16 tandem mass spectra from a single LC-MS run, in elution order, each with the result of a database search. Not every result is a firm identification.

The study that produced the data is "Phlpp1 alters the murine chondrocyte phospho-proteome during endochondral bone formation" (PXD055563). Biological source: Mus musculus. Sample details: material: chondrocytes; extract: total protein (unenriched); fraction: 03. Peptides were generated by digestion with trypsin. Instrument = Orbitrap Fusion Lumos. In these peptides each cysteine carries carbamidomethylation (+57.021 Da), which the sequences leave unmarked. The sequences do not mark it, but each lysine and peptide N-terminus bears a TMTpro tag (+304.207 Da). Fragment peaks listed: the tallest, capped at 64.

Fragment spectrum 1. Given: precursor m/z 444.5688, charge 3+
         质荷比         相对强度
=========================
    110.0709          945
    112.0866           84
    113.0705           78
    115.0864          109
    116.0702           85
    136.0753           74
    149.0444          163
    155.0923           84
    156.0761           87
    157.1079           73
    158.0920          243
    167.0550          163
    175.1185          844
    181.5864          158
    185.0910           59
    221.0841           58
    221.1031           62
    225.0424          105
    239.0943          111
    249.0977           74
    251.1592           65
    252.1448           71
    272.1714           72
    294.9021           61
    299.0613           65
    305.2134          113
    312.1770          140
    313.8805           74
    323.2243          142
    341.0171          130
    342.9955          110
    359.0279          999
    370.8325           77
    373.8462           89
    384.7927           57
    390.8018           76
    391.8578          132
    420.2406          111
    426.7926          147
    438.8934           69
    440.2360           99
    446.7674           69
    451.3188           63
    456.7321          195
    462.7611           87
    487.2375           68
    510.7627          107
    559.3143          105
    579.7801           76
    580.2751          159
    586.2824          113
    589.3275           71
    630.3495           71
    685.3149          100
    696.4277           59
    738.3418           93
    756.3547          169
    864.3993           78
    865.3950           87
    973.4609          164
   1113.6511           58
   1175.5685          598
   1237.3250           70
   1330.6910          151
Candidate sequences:
1. DRANMQHR - 0.99
Peak identities: {"immonium H": 110.0709, "immonium R-NH3": 112.0866, "y1-H2O": 157.1079, "y1-NH3": 158.0920, "y1": 175.1185, "cleaved tag": 305.2134, "y2": 312.1770, "b1": 420.2406, "parent-NH3^3": 438.8934, "y3": 440.2360, "y7^2": 456.7321, "b6^2": 510.7627, "b2-NH3": 559.3143, "b3-NH3": 630.3495, "y5": 685.3149, "y6": 756.3547}

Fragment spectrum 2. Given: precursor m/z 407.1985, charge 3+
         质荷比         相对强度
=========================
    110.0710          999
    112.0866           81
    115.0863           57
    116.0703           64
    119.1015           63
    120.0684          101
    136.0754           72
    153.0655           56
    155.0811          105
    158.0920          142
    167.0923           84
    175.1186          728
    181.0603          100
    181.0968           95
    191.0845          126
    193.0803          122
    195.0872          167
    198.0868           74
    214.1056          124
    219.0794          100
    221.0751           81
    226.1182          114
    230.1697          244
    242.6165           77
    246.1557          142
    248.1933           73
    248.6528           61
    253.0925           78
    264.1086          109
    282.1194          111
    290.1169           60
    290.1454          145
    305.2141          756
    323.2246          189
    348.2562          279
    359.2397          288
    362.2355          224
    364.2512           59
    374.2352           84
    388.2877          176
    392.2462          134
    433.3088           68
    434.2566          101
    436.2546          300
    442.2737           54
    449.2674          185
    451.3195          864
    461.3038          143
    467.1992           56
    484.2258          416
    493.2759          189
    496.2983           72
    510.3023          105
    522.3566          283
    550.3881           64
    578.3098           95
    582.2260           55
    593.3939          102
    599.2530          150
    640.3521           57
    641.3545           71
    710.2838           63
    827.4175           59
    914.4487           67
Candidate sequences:
1. MGQDGHDR - 0.99
Peak identities: {"immonium H": 110.0710, "immonium R-NH3": 112.0866, "y1-NH3": 158.0920, "y1": 175.1186, "y3^2": 214.1056, "y4^2": 242.6165, "y2": 290.1454, "cleaved tag": 305.2141, "b1": 436.2546, "y4-NH3": 467.1992, "y4": 484.2258, "b2": 493.2759, "y5-NH3": 582.2260, "y5": 599.2530, "y6-NH3": 710.2838}

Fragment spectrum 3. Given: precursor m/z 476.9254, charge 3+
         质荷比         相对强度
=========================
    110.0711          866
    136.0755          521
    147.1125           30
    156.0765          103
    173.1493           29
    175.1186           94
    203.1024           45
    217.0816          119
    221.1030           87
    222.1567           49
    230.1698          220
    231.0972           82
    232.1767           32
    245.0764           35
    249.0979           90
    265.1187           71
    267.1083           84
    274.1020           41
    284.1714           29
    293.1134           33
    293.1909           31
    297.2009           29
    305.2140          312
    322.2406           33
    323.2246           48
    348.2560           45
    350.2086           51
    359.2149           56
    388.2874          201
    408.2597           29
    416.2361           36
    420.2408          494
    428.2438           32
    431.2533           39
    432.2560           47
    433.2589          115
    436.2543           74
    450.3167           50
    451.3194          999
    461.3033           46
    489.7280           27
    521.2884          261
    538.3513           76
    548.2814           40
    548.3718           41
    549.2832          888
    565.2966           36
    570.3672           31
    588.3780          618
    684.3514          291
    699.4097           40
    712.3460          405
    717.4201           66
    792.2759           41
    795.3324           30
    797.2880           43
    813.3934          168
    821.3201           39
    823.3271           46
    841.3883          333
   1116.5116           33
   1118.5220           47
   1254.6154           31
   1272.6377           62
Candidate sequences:
1. DEEGGWK - 0.70
Peak identities: {"cleaved tag": 305.2140, "b1": 420.2408, "y1": 451.3194, "a2": 521.2884, "b2": 549.2832}

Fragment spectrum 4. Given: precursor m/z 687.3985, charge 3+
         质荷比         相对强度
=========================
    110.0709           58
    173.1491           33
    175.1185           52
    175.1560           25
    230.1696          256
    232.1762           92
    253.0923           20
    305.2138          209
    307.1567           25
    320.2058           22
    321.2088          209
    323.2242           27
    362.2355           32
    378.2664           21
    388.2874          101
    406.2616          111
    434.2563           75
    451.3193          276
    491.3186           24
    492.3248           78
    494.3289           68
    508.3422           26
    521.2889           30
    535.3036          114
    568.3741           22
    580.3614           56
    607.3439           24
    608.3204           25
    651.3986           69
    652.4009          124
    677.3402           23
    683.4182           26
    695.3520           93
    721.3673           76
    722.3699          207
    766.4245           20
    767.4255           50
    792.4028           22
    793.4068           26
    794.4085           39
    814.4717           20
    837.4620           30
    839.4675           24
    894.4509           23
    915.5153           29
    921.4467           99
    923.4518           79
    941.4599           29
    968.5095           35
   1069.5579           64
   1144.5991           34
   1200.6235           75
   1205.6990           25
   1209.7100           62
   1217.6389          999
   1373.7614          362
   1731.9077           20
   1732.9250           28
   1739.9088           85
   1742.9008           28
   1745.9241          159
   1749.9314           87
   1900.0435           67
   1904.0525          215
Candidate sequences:
1. ESSSPEQQKK - 0.90
Peak identities: {"cleaved tag": 305.2138, "a1": 406.2616, "b1": 434.2563, "y1": 451.3193, "b2": 521.2889, "b3": 608.3204, "b4-H2O": 677.3402, "y6^2": 683.4182, "b4": 695.3520, "b5": 792.4028, "b6": 921.4467}

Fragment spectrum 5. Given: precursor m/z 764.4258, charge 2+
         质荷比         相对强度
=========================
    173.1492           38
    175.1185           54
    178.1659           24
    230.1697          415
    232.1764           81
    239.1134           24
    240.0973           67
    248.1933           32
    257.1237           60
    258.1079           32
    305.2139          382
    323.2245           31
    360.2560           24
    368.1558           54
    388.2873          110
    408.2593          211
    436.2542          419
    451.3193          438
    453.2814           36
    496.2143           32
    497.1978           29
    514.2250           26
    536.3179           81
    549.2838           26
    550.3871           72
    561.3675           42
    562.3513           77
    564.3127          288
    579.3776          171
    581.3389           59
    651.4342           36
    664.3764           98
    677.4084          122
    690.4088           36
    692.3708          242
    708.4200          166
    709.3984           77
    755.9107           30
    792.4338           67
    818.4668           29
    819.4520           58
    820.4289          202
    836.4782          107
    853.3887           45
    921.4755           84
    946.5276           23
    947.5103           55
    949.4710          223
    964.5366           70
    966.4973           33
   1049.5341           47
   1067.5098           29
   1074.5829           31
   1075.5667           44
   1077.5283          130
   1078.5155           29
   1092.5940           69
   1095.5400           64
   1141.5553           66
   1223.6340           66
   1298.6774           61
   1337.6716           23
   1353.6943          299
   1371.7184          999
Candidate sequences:
1. MQQQEQK - 0.99
Peak identities: {"internal QE-H2O": 240.0973, "internal QQ": 257.1237, "internal QE": 258.1079, "cleaved tag": 305.2139, "a1": 408.2593, "b1": 436.2542, "y1": 451.3193, "internal QQQE": 514.2250, "a2": 536.3179, "y2-H2O": 561.3675, "y2-NH3": 562.3513, "b2": 564.3127, "y2": 579.3776, "a3": 664.3764, "y3-H2O": 690.4088, "b3": 692.3708, "y3": 708.4200, "parent-NH3^2": 755.9107, "a4": 792.4338, "y4-H2O": 818.4668, "y4-NH3": 819.4520, "b4": 820.4289, "y4": 836.4782, "a5": 921.4755, "y5-H2O": 946.5276, "y5-NH3": 947.5103, "b5": 949.4710, "y5": 964.5366, "a6": 1049.5341, "y6-H2O": 1074.5829, "y6-NH3": 1075.5667, "b6": 1077.5283, "y6": 1092.5940}

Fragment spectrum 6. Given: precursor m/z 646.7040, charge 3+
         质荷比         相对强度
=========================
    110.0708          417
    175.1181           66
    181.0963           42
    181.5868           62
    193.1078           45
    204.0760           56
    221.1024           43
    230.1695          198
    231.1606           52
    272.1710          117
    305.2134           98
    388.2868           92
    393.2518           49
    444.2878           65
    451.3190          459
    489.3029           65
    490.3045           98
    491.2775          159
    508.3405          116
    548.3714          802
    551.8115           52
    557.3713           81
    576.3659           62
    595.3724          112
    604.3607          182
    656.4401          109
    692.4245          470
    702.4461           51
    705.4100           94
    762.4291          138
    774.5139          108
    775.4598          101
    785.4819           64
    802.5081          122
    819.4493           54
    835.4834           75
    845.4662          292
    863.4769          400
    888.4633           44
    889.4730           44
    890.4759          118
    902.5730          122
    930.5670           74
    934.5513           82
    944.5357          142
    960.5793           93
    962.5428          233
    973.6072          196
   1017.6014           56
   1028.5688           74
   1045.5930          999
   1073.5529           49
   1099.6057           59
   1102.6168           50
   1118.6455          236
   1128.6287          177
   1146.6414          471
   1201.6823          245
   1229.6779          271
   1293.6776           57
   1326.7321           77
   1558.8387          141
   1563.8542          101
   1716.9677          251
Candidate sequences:
1. RIVEQDTM(+15.99)PPK - 0.99
Peak identities: {"b1^2": 231.1606, "cleaved tag": 305.2134, "y1": 451.3190, "y2": 548.3714, "b2-NH3": 557.3713, "b3-NH3": 656.4401, "a4": 774.5139, "b4-NH3": 785.4819, "b4": 802.5081, "a5": 902.5730, "b5": 930.5670, "y6-CH4SO": 944.5357, "a6": 1017.6014, "b6-NH3": 1028.5688, "b6": 1045.5930, "a7": 1118.6455, "b7-H2O": 1128.6287, "b7": 1146.6414, "b8-CH4SO": 1229.6779, "b8": 1293.6776, "b9-CH4SO": 1326.7321}
Apparently also in the isolation window: GEITGTVHM(+15.99)PSGK (3+, m/z 646.69): b2 491.2775, y2 508.3405, y3 595.3724, b3 604.3607, y4 692.4245, b4 705.4100, b5 762.4291, b6 863.4769, b7 962.5428, b8 1099.6057

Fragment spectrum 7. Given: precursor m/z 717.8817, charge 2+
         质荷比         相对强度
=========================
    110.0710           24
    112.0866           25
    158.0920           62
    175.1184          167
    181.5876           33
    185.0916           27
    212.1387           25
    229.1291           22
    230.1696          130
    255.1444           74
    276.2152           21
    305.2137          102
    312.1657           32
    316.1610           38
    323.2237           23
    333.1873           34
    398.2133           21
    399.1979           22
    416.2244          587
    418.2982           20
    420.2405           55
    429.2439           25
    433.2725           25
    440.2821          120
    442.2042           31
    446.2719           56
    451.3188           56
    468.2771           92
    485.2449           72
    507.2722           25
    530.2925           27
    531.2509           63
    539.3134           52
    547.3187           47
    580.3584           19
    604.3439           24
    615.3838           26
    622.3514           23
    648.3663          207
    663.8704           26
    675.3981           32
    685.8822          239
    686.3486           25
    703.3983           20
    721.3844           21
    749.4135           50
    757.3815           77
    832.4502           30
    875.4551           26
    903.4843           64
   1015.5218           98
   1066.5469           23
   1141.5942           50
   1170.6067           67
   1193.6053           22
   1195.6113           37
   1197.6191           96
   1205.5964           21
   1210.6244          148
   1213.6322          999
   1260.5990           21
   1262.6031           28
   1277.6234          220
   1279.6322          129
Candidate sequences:
1. YAM(+15.99)TTTLSAR - 0.99
Peak identities: {"immonium R-NH3": 112.0866, "y1-NH3": 158.0920, "y1": 175.1184, "y2-NH3": 229.1291, "cleaved tag": 305.2137, "y3-NH3": 316.1610, "y3": 333.1873, "y4-NH3": 429.2439, "a1": 440.2821, "y4": 446.2719, "b1": 468.2771, "y5-NH3": 530.2925, "b2": 539.3134, "y5": 547.3187, "b3-CH4SO": 622.3514, "y6": 648.3663, "parent-CH4SO^2": 685.8822, "b3": 686.3486, "y7": 749.4135, "y8-CH4SO": 832.4502, "y9-CH4SO": 903.4843}

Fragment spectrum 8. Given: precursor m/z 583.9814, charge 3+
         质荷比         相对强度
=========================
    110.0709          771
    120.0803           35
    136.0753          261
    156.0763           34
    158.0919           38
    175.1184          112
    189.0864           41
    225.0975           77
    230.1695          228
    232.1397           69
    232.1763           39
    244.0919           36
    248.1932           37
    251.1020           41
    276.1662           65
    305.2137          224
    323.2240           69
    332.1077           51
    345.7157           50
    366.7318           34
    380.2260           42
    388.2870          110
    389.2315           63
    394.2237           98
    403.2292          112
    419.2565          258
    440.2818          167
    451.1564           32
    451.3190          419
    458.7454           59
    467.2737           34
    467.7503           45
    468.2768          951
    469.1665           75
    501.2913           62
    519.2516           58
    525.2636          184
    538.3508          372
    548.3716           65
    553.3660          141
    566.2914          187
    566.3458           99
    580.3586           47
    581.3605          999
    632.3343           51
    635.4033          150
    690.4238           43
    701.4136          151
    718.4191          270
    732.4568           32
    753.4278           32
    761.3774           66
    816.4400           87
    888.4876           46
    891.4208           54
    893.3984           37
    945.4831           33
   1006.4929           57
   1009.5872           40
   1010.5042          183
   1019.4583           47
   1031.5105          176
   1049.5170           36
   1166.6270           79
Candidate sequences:
1. YIHSEDYSK - 0.99
Peak identities: {"immonium H": 110.0709, "immonium Y": 136.0753, "internal HS": 225.0975, "internal YS": 251.1020, "cleaved tag": 305.2137, "internal SED": 332.1077, "b4-H2O^2": 394.2237, "b4^2": 403.2292, "a1": 440.2818, "y1": 451.3190, "b5-H2O^2": 458.7454, "b5^2": 467.7503, "b1": 468.2768, "internal HSED": 469.1665, "b6^2": 525.2636, "y2": 538.3508, "a2": 553.3660, "b2": 581.3605, "a3": 690.4238, "y3": 701.4136, "b3": 718.4191, "y4": 816.4400, "y5": 945.4831, "b6-H2O": 1031.5105, "b6": 1049.5170}

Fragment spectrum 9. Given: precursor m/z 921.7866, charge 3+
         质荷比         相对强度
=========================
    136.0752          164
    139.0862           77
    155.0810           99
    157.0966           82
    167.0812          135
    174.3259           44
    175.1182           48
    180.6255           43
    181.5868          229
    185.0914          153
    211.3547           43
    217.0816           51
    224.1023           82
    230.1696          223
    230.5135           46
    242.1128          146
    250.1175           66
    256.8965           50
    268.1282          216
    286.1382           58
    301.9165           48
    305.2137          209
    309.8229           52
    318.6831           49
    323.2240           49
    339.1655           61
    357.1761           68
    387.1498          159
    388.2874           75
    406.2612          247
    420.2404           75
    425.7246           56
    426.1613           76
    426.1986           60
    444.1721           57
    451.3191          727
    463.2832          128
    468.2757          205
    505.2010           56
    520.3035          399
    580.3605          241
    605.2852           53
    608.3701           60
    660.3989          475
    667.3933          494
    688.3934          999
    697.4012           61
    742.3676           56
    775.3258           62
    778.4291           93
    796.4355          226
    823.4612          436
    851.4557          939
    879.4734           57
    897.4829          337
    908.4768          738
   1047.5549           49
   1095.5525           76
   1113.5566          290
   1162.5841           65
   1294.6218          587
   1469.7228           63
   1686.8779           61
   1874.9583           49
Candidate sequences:
1. TGGPAYGPSSDPSTASETESEK - 0.99
Peak identities: {"immonium Y": 136.0752, "internal GP": 155.0810, "internal PS-CO": 157.0966, "internal PS-H2O": 167.0812, "internal PS": 185.0914, "internal SE": 217.0816, "internal GPS-H2O": 224.1023, "internal GPS": 242.1128, "internal PST-H2O": 268.1282, "internal PST": 286.1382, "cleaved tag": 305.2137, "internal PSTA": 357.1761, "internal PSSD": 387.1498, "b1": 406.2612, "y1": 451.3191, "b2": 463.2832, "b3": 520.3035, "y2": 580.3605, "a5": 660.3989, "y3": 667.3933, "b5": 688.3934, "y4-H2O": 778.4291, "y4": 796.4355, "a6": 823.4612, "b6": 851.4557, "y5-H2O": 879.4734, "y5": 897.4829, "b7": 908.4768, "y7-H2O": 1095.5525, "y7": 1113.5566, "b11": 1294.6218, "y11": 1469.7228}

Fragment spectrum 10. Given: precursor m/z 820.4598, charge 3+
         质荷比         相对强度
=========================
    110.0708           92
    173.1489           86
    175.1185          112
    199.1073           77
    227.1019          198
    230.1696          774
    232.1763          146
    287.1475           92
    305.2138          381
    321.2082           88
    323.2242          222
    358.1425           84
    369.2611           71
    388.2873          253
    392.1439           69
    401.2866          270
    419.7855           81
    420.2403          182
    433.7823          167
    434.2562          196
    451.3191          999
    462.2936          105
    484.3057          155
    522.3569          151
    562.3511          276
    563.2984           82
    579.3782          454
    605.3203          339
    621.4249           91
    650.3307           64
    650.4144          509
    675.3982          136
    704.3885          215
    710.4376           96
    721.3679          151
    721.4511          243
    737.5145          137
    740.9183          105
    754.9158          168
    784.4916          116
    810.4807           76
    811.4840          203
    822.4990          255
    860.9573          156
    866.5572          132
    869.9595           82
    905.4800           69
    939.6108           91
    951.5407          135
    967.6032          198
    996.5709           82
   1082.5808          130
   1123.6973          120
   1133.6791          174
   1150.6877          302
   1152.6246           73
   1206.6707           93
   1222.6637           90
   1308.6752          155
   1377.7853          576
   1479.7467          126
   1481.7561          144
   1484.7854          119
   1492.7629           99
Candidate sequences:
1. KETPSPEMETAAQK - 0.99
Peak identities: {"internal TP": 199.1073, "internal PE": 227.1019, "cleaved tag": 305.2138, "internal PEM": 358.1425, "b1^2": 369.2611, "b2^2": 433.7823, "y1": 451.3191, "b3^2": 484.3057, "y2-NH3": 562.3511, "y2": 579.3782, "y3": 650.4144, "y4": 721.4511, "b1": 737.5145, "b8^2": 754.9158, "y5": 822.4990, "b10-H2O^2": 860.9573, "b2": 866.5572, "b10^2": 869.9595, "b11^2": 905.4800, "a3": 939.6108, "y6": 951.5407, "b3": 967.6032, "y7": 1082.5808, "b5-H2O": 1133.6791, "y9": 1308.6752, "b7": 1377.7853, "y11": 1492.7629}

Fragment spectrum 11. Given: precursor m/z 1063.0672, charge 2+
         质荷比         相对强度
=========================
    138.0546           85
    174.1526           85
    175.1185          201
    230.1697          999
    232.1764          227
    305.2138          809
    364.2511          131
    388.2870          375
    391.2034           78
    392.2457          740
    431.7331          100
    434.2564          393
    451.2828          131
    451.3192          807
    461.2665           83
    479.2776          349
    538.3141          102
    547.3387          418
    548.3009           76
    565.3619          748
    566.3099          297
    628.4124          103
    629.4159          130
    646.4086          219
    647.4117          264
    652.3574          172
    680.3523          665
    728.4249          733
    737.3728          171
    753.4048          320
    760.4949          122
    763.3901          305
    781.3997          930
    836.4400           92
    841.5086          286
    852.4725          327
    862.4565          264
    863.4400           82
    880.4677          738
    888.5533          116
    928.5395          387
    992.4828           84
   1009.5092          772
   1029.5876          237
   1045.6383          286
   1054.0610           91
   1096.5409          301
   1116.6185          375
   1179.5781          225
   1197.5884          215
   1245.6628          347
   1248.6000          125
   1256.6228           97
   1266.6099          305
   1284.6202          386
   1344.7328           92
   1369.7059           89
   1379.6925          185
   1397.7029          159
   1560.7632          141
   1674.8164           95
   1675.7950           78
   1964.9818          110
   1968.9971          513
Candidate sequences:
1. SSSNTVESTSLYNK - 0.99
Peak identities: {"cleaved tag": 305.2138, "a1": 364.2511, "b1": 392.2457, "a2": 451.2828, "y1": 451.3192, "b2-H2O": 461.2665, "b2": 479.2776, "a3": 538.3141, "b3-H2O": 548.3009, "y2": 565.3619, "b3": 566.3099, "a4": 652.3574, "b4": 680.3523, "y3": 728.4249, "a5": 753.4048, "b5-H2O": 763.3901, "b5": 781.3997, "y4": 841.5086, "a6": 852.4725, "b6-H2O": 862.4565, "b6-NH3": 863.4400, "b6": 880.4677, "y5": 928.5395, "b7-NH3": 992.4828, "b7": 1009.5092, "y6": 1029.5876, "parent-H2O^2": 1054.0610, "b8": 1096.5409, "y7": 1116.6185, "b9-H2O": 1179.5781, "b9": 1197.5884, "y8": 1245.6628, "a10": 1256.6228, "b10-H2O": 1266.6099, "b10": 1284.6202, "y9": 1344.7328, "a11": 1369.7059, "b11-H2O": 1379.6925, "b11": 1397.7029, "b12": 1560.7632, "b13": 1674.8164}

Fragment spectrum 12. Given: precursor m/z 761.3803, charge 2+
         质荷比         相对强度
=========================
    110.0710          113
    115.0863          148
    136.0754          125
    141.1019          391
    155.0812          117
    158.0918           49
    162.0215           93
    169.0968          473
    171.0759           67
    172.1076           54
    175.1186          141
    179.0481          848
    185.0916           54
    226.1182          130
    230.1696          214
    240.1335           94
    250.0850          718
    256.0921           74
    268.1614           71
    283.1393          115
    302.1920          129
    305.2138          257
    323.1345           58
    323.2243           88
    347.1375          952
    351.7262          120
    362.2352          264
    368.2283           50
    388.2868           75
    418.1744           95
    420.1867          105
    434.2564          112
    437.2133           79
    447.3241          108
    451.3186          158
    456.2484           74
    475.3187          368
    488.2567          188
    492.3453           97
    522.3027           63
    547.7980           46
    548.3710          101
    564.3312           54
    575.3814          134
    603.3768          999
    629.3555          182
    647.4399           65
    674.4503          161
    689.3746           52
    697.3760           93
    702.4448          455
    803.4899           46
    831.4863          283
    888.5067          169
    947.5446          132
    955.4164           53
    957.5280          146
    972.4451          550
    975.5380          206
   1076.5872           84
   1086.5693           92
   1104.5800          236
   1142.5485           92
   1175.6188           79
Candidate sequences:
1. GLQVEGSEAPAC - 0.99
Peak identities: {"internal AP-CO": 141.1019, "internal AP": 169.0968, "y1": 179.0481, "internal APA": 240.1335, "y2": 250.0850, "cleaved tag": 305.2138, "y3": 347.1375, "b1": 362.2352, "y4": 418.1744, "a2": 447.3241, "b2": 475.3187, "a3": 575.3814, "b3": 603.3768, "a4": 674.4503, "b4": 702.4448, "a5": 803.4899, "b5": 831.4863, "b6": 888.5067, "a7": 947.5446, "b7-H2O": 957.5280, "b7": 975.5380, "a8": 1076.5872, "b8-H2O": 1086.5693, "b8": 1104.5800, "b9": 1175.6188}

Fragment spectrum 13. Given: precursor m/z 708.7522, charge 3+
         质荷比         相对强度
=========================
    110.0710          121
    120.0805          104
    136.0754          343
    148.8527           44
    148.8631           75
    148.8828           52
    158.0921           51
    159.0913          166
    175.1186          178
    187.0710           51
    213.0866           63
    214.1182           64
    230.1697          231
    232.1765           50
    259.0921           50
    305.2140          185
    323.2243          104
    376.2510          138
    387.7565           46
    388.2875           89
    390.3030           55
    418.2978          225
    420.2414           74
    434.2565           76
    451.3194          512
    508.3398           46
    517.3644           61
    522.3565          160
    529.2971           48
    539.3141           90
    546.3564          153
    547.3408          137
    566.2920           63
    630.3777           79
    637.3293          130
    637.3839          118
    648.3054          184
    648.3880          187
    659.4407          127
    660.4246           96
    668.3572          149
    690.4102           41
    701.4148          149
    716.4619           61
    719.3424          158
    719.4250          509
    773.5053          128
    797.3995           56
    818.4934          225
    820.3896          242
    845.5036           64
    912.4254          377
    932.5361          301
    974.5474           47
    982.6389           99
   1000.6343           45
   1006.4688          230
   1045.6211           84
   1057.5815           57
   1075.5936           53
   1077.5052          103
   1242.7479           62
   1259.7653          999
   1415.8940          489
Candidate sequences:
1. IQIGEETVITVDAK - 0.99
Peak identities: {"cleaved tag": 305.2140, "a1": 390.3030, "b1": 418.2978, "y1": 451.3194, "y2": 522.3565, "b2": 546.3564, "y3": 637.3839, "b3": 659.4407, "b4": 716.4619, "y4-NH3": 719.4250, "b5": 845.5036, "b6": 974.5474, "b7-H2O": 1057.5815, "b7": 1075.5936}

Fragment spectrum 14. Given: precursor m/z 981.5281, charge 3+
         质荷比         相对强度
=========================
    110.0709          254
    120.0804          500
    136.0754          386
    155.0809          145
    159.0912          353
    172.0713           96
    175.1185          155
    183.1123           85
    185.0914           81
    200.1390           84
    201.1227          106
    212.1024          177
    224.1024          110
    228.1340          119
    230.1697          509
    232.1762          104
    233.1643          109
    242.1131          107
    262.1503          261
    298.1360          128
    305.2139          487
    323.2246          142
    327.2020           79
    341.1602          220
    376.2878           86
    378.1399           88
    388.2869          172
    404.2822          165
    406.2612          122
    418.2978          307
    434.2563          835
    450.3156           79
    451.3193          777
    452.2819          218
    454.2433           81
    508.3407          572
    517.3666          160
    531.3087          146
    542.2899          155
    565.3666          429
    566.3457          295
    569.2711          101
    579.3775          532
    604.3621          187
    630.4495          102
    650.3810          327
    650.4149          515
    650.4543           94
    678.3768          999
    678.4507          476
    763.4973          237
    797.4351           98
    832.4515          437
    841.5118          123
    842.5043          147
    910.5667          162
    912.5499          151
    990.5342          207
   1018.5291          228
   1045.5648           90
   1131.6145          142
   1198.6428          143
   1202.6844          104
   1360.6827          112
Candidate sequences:
1. EPFPGWIDNFNGPSGLFIAAGK - 0.99
Peak identities: {"immonium F": 120.0804, "internal PG": 155.0809, "immonium W": 159.0912, "internal NG": 172.0713, "internal PS": 185.0914, "internal GPS-H2O": 224.1024, "internal GPS": 242.1131, "cleaved tag": 305.2139, "internal PGW": 341.1602, "a1": 406.2612, "b1": 434.2563, "y1": 451.3193, "internal PGWI": 454.2433, "y2": 508.3407, "b2": 531.3087, "internal PGWID": 569.2711, "y3": 579.3775, "a3": 650.3810, "y4": 650.4149, "b3": 678.3768, "y5": 763.4973, "b5": 832.4515, "y6": 910.5667, "a6": 990.5342, "b6": 1018.5291, "b7": 1131.6145, "b9": 1360.6827}

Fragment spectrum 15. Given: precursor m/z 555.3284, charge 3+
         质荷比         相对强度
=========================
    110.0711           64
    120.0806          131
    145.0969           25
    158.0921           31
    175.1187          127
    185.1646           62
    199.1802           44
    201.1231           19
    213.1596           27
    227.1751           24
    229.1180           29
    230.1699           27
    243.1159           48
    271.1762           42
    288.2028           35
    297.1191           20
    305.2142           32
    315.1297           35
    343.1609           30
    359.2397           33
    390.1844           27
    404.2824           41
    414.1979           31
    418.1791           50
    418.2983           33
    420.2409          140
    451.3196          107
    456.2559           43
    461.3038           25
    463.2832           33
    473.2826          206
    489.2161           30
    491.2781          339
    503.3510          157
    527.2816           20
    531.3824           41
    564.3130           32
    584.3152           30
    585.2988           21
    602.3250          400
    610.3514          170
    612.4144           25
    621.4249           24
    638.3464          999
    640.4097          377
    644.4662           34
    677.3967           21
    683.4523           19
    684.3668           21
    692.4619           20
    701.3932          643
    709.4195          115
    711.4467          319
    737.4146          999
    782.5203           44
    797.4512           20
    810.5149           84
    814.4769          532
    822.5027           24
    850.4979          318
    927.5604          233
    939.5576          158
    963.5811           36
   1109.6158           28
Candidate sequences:
1. DAFVILVENALR - 0.99
Peak identities: {"immonium F": 120.0806, "y1-NH3": 158.0921, "y1": 175.1187, "internal VI-CO": 185.1646, "internal IL-CO": 199.1802, "internal VE-CO": 201.1231, "internal VI": 213.1596, "internal IL": 227.1751, "internal VE": 229.1180, "y2-NH3": 271.1762, "y2": 288.2028, "internal ENA-H2O": 297.1191, "cleaved tag": 305.2142, "internal ENA": 315.1297, "internal VEN": 343.1609, "y3": 359.2397, "internal VENA": 414.1979, "b1": 420.2409, "y4-NH3": 456.2559, "a2": 463.2832, "y4": 473.2826, "b2": 491.2781, "y5-H2O": 584.3152, "y5-NH3": 585.2988, "y5": 602.3250, "a3": 610.3514, "b3": 638.3464, "y6-NH3": 684.3668, "y6": 701.3932, "a4": 709.4195, "b4": 737.4146, "y7-NH3": 797.4512, "y7": 814.4769, "a5": 822.5027, "b5": 850.4979, "y8": 927.5604, "b6": 963.5811}

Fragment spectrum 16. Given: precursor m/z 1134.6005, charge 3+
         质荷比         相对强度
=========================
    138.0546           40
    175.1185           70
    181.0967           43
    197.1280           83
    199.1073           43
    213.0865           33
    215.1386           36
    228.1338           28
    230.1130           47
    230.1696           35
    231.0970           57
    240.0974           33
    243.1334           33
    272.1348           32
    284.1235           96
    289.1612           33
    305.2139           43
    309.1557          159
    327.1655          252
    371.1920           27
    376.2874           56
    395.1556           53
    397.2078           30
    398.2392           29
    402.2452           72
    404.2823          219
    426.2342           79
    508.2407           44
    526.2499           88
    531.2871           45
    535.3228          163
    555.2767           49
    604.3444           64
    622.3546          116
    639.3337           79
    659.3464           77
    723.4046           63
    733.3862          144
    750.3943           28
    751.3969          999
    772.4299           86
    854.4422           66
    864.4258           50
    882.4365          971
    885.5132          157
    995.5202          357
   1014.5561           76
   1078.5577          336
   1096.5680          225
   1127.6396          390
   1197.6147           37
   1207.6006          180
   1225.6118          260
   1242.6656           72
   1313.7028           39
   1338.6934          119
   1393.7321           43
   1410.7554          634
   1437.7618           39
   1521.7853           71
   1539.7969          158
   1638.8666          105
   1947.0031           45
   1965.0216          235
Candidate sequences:
1. VMSEMLTELVPTQVEPADLELLQELNR - 0.99
Peak identities: {"y1": 175.1185, "internal PT-H2O": 181.0967, "internal VP": 197.1280, "internal PT": 199.1073, "internal TE-H2O": 213.0865, "internal LT": 215.1386, "internal QV": 228.1338, "internal TQ": 230.1130, "internal TE": 231.0970, "internal EL": 243.1334, "y2-NH3": 272.1348, "internal PAD": 284.1235, "y2": 289.1612, "cleaved tag": 305.2139, "internal PTQ-H2O": 309.1557, "internal PTQ": 327.1655, "internal LQE": 371.1920, "a1": 376.2874, "internal VEPA": 397.2078, "y3": 402.2452, "b1": 404.2823, "internal VPTQ": 426.2342, "internal PADLE": 526.2499, "y4": 531.2871, "b2": 535.3228, "internal PTQVE": 555.2767, "b3-H2O": 604.3444, "b3": 622.3546, "internal PADLEL": 639.3337, "y5": 659.3464, "a4": 723.4046, "b4-H2O": 733.3862, "b4": 751.3969, "y6": 772.4299, "a5": 854.4422, "b5-H2O": 864.4258, "b5": 882.4365, "y7": 885.5132, "b6": 995.5202, "y8": 1014.5561, "b7-H2O": 1078.5577, "b7": 1096.5680, "y9": 1127.6396, "a8": 1197.6147, "b8-H2O": 1207.6006, "b8": 1225.6118, "y10": 1242.6656, "y11": 1313.7028, "b9": 1338.6934, "y12-NH3": 1393.7321, "y12": 1410.7554, "b10": 1437.7618, "y13-H2O": 1521.7853, "y13": 1539.7969, "y14": 1638.8666, "y17-H2O": 1947.0031, "y17": 1965.0216}